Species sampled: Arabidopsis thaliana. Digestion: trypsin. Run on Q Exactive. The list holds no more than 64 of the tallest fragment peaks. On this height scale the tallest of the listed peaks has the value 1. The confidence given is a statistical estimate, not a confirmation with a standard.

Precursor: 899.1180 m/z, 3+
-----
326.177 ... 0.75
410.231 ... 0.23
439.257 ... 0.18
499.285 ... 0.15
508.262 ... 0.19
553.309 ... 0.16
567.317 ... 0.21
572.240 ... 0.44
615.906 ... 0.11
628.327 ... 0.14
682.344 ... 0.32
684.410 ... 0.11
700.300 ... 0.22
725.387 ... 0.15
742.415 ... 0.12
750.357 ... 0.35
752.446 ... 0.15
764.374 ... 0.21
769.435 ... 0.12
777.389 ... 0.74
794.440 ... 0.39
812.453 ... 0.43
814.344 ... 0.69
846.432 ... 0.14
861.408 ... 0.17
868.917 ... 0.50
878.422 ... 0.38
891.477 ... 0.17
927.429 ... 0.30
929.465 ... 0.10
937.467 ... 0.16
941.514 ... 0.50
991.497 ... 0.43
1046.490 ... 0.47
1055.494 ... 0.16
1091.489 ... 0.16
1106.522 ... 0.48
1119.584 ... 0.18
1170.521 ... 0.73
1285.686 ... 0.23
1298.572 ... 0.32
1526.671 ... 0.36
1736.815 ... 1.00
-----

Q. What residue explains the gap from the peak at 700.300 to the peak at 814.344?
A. It works out to 114.044, which fits asparagine (N) (residue mass 114.043).

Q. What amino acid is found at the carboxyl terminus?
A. K (lysine).

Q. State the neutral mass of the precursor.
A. (m/z − 1.00728) × 3 = 2694.332 Da.

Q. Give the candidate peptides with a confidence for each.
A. QISVALEAFPLDLQDQLNQYM[+15.9949]DK
Confidence in the match: high, 99%

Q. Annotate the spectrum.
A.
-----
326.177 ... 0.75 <?>
410.231 ... 0.23 <?>
439.257 ... 0.18 <int(PLDL)>
499.285 ... 0.15 <b5>
508.262 ... 0.19 <?>
553.309 ... 0.16 <?>
567.317 ... 0.21 <int(PLDLQ)>
572.240 ... 0.44 <y4>
615.906 ... 0.11 <?>
628.327 ... 0.14 <?>
682.344 ... 0.32 <int(PLDLQD)>
684.410 ... 0.11 <?>
700.300 ... 0.22 <y5>
725.387 ... 0.15 <?>
742.415 ... 0.12 <?>
750.357 ... 0.35 <?>
752.446 ... 0.15 <?>
764.374 ... 0.21 <?>
769.435 ... 0.12 <?>
777.389 ... 0.74 <?>
794.440 ... 0.39 <b8-H2O>
812.453 ... 0.43 <b8>
814.344 ... 0.69 <y6>
846.432 ... 0.14 <?>
861.408 ... 0.17 <?>
868.917 ... 0.50 <y14 2+>
878.422 ... 0.38 <?>
891.477 ... 0.17 <?>
927.429 ... 0.30 <y7>
929.465 ... 0.10 <?>
937.467 ... 0.16 <?>
941.514 ... 0.50 <b9-H2O>
991.497 ... 0.43 <?>
1046.490 ... 0.47 <?>
1055.494 ... 0.16 <y8>
1091.489 ... 0.16 <?>
1106.522 ... 0.48 <y9-CH4SO>
1119.584 ... 0.18 <?>
1170.521 ... 0.73 <y9>
1285.686 ... 0.23 <?>
1298.572 ... 0.32 <y10>
1526.671 ... 0.36 <y12>
1736.815 ... 1.00 <y14>
-----

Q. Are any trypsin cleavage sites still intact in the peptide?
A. No.

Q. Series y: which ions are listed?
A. y4, y5, y6, y7, y8, y9, y10, y12 and y14.

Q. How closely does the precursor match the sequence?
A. Calculation gives m/z 899.1143, hence an error of +4.1 ppm.